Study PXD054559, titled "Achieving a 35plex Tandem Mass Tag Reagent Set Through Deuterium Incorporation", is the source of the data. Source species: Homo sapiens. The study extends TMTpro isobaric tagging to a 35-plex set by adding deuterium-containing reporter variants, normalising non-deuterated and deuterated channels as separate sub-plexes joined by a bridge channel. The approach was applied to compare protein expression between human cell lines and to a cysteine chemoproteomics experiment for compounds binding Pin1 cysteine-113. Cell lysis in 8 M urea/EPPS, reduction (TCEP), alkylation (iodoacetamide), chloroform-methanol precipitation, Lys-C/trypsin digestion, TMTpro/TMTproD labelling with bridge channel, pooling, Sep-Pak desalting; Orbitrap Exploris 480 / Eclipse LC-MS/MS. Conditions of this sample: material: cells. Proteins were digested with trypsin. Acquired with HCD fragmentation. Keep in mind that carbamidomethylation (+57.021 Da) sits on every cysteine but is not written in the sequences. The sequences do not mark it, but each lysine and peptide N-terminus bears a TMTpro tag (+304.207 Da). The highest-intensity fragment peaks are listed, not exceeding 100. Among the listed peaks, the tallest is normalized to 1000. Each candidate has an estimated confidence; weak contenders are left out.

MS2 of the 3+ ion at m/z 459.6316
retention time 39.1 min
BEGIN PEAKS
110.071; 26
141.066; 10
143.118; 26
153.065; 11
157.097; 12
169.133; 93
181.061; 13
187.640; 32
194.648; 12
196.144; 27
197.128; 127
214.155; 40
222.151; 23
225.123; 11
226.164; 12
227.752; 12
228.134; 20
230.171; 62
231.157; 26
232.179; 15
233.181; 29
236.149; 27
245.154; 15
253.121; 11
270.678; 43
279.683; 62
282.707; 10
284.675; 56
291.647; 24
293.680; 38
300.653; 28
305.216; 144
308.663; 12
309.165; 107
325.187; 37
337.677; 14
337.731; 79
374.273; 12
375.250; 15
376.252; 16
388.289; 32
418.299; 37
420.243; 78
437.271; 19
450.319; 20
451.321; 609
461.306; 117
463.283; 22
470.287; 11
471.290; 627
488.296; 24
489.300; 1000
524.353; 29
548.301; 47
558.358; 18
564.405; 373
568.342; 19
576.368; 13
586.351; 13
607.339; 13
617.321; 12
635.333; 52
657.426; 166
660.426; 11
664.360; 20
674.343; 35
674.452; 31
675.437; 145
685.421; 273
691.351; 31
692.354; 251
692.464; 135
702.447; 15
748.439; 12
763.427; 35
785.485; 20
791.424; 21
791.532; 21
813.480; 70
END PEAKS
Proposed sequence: PSPVQLK
Match confidence: 0.90
Lower-ranked matches: none found
PTMs: only the fixed ones | Error: +3.3 ppm | Share of listed intensity explained: 70% | Cleavages seen: 5 of 6 | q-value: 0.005 | Protein match: Probable ATP-dependent RNA helicase DDX20 (DDX20, Q9UHI6) | Species: Homo sapiens | Neutral mass: 1375.873 Da | Residues whose order the peaks leave open: P1-S2
Marked peaks: y1 at 451.321, y1²⁺ at 226.164, y2 at 564.405, y2²⁺ at 282.707, y3 at 692.464, y4 at 791.532, b2 at 489.300, b3 at 586.351, b4 at 685.421, b5 at 813.480, y3-H2O at 674.452, y3-NH3 at 675.437, b2-H2O at 471.290, b3-H2O at 568.342, a1 at 374.273, a2 at 461.306, a3 at 558.358, a4 at 657.426, a5 at 785.485, internal PV-CO at 169.133, internal PV at 197.128, internal VQ at 228.134, internal PVQ at 325.187, tag ion at 305.216